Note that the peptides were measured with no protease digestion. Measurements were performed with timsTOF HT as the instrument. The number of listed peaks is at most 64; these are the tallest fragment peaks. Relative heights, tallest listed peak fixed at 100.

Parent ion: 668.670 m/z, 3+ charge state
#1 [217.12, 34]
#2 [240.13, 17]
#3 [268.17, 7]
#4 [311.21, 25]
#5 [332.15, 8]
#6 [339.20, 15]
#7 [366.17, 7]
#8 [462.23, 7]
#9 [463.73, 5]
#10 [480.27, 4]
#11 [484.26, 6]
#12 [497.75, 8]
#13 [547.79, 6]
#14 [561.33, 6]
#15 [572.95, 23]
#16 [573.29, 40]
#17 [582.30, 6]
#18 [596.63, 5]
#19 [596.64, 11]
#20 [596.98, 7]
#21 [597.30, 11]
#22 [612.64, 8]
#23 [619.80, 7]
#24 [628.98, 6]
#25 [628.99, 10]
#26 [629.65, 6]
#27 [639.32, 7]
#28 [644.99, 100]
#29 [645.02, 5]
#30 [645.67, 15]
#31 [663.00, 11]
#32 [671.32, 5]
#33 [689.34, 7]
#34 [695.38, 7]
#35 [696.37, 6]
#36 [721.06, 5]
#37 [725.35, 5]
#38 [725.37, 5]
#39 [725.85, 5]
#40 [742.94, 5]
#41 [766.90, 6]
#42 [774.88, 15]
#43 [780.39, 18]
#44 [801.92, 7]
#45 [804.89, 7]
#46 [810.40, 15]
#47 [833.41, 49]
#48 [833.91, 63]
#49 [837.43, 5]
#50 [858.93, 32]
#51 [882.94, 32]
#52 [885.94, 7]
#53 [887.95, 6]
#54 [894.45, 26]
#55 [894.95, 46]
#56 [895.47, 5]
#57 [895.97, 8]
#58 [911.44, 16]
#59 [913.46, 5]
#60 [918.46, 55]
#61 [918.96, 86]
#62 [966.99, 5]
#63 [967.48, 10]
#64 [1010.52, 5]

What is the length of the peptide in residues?
18 amino acid residues.

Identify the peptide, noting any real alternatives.
APAVGQFWHVTDLHLDPT
Confidence: 0.99

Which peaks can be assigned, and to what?
217.12	y2
332.15	y3
582.30	y5
695.38	y6
810.40	y7
911.44	y8
1010.52	y9
804.89	y13^2
833.41	y14^2
882.94	y15^2
918.46	y16^2
612.64	y16^3
966.99	y17^2
644.99	y17^3
240.13	b3
339.20	b4
497.75	b9^2
780.39	b14^2
894.45	b16^2
885.94	b16-NH3^2
311.21	a4
663.00	prec-NH3^3
268.17	int. PAV
833.91	y14^2+i
894.95	b16^2+i
918.96	y16^2+i
967.48	y17^2+i